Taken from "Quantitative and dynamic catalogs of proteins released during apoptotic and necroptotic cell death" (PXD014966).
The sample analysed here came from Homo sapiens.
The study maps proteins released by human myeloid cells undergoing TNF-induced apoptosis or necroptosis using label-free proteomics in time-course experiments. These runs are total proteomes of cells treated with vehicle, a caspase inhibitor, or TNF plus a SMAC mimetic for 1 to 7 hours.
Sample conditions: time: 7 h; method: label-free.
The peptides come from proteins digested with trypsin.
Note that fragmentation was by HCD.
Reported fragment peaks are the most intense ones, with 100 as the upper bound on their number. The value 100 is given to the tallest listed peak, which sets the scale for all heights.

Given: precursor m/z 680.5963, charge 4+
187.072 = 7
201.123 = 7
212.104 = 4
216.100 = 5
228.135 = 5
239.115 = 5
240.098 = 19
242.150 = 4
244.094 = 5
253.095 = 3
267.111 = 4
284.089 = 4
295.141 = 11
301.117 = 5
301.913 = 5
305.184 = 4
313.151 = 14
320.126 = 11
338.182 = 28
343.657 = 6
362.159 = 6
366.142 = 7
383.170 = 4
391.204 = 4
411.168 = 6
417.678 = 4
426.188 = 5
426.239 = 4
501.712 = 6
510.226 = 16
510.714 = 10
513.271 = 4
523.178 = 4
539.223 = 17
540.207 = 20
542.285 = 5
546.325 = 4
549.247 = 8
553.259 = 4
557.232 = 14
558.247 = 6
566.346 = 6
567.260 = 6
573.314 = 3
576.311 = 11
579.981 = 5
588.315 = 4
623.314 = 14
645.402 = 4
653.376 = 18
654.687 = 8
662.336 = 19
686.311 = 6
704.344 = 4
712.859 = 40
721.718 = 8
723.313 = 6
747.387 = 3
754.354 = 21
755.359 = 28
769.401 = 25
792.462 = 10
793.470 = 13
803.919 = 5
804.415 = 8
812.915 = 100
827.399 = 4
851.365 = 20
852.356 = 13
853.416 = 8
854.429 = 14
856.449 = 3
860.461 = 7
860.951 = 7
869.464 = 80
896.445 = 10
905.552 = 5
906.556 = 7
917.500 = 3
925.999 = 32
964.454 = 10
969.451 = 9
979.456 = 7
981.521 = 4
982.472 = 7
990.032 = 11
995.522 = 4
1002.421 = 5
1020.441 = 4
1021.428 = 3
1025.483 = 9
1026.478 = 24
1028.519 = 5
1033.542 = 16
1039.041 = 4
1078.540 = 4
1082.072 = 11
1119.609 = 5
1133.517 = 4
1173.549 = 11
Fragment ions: [(549.25, "y4"), (686.31, "y5"), (343.66, "y5++"), (896.45, "y7"), (995.52, "y8"), (576.31, "y9++"), (662.34, "y11++"), (712.86, "y12++"), (769.40, "y13++"), (513.27, "y13+++"), (812.92, "y14++"), (542.29, "y14+++"), (869.46, "y15++"), (579.98, "y15+++"), (926.00, "y16++"), (990.03, "y17++"), (1033.54, "y18++"), (1082.07, "y19++"), (721.72, "y19+++"), (557.23, "b5"), (982.47, "b9"), (704.34, "y12-NH3++"), (803.92, "y14-H2O++"), (804.42, "y14-NH3++"), (860.46, "y15-H2O++"), (860.95, "y15-NH3++"), (917.50, "y16-NH3++"), (981.52, "y17-NH3++"), (239.12, "b2-H2O"), (240.10, "b2-NH3"), (411.17, "b4-NH3"), (539.22, "b5-H2O"), (540.21, "b5-NH3"), (723.31, "b7-H2O"), (851.37, "b8-H2O"), (852.36, "b8-NH3"), (964.45, "b9-H2O"), (854.43, "b16-NH3++"), (201.12, "internal-LS"), (216.10, "internal-SQ"), (242.15, "internal-QI"), (244.09, "internal-NE"), (295.14, "internal-PSQ-H2O"), (301.12, "internal-GNE"), (313.15, "internal-PSQ"), (426.24, "internal-PSQI")]
Peptide call: QQGNEPSQILSLTGDRVPLHC(cam)VDR, 99%
Modified residues: carbamidomethylation on C21
Molecular formula: C113H187N37O39S
Precursor mass error: +2.0 ppm
Share of listed intensity explained: 61%
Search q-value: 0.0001
Stretches of unproven order: Q1-E5, G14-D15, P18-L19, C21-R24
Probably co-isolated: GEFGDVMLGDYR/2 at m/z 679.81, with b2 187.07, y2 338.18, y5 623.31, y6 754.35, b10 1021.43, y9 1025.48